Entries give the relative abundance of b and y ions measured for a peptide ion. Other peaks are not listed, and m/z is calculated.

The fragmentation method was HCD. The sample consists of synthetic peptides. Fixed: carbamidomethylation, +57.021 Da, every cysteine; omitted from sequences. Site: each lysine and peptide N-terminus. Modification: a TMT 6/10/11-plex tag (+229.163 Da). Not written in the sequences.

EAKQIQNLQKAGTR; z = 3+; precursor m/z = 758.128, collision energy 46
175.119 = 1.000 y1
333.188 = 0.200 y3
359.213 = 0.640 b1
394.258 = 0.210 b3++
404.225 = 0.240 y4
430.250 = 0.370 b2
445.274 = 0.070 y6++
458.287 = 0.430 b4++
514.829 = 0.150 b5++
578.858 = 0.160 b6++
635.880 = 0.420 b7++
692.422 = 0.110 b8++
756.451 = 0.110 b9++
761.483 = 0.160 y5
787.508 = 0.150 b3
889.542 = 0.110 y6
915.566 = 0.170 b4
1028.651 = 0.090 b5
1116.669 = 0.090 y8
1156.709 = 0.080 b6
1244.727 = 0.100 y9

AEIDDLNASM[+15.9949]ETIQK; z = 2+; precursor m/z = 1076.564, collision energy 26
301.207 = 0.070 b1
376.276 = 0.260 y1
430.250 = 0.180 b2
504.334 = 0.350 y2
543.334 = 0.170 b3
617.418 = 0.100 y3
658.361 = 0.750 b4
718.466 = 0.200 y4
773.388 = 1.000 b5
847.509 = 0.110 y5
886.472 = 0.310 b6
994.544 = 0.100 y6
1000.515 = 0.300 b7
1071.552 = 0.420 b8
1081.576 = 0.290 y7
1152.613 = 0.180 y8
1158.584 = 0.100 b9
1266.656 = 0.250 y9
1305.619 = 0.060 b10
1379.740 = 0.630 y10
1434.662 = 0.150 b11
1494.767 = 0.470 y11
1535.710 = 0.080 b12
1609.794 = 0.180 y12
1648.794 = 0.150 b13
1722.878 = 0.080 y13
1776.852 = 0.130 b14
1851.921 = 0.040 y14

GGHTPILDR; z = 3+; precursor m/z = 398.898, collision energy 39
175.119 = 0.840 y1
241.140 = 0.400 b3++
287.192 = 0.130 b1
290.146 = 0.110 y2
291.664 = 0.120 b4++
307.187 = 0.110 y5++
340.190 = 0.010 b5++
344.213 = 1.000 b2
403.230 = 0.500 y3
453.274 = 0.480 b7++
481.272 = 0.420 b3
510.787 = 0.010 b8++
516.314 = 0.410 y4
582.320 = 0.020 b4
613.367 = 0.460 y5
714.414 = 0.010 y6

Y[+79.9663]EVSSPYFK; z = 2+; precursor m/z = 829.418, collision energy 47
376.276 = 0.860 y1
473.200 = 0.930 b1
523.344 = 0.400 y2
602.242 = 1.000 b2
686.407 = 0.080 y3
701.311 = 0.290 b3
783.460 = 0.250 y4
788.343 = 0.110 b4
870.492 = 0.060 y5
875.375 = 0.050 b5
957.524 = 0.030 y6

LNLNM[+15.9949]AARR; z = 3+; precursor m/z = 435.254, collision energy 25
166.114 = 0.090 y2++
175.119 = 1.000 y1
201.632 = 0.030 y3++
237.151 = 0.210 y4++
310.668 = 0.130 y5++
331.220 = 0.080 y2
343.254 = 0.110 b1
367.690 = 0.070 y6++
402.257 = 0.280 y3
424.232 = 0.140 y7++
457.297 = 0.700 b2
473.294 = 0.200 y4
481.253 = 0.080 y8++
565.321 = 0.740 b8++
570.381 = 0.670 b3
620.330 = 0.090 y5
684.424 = 0.580 b4

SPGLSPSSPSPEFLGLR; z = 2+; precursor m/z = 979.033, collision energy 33
175.119 = 0.133 y1
317.202 = 1.000 b1
471.276 = 0.200 b3
584.361 = 0.333 b4
605.377 = 0.333 y5
643.841 = 0.067 y12++
671.393 = 0.533 b5
820.936 = 0.467 y16++
831.472 = 0.133 y7
855.477 = 0.067 b7
942.509 = 0.200 b8
1015.557 = 0.333 y9
1102.589 = 0.133 y10
1126.594 = 0.133 b10
1286.674 = 0.800 y12
1373.706 = 0.333 y13
1640.864 = 0.533 y16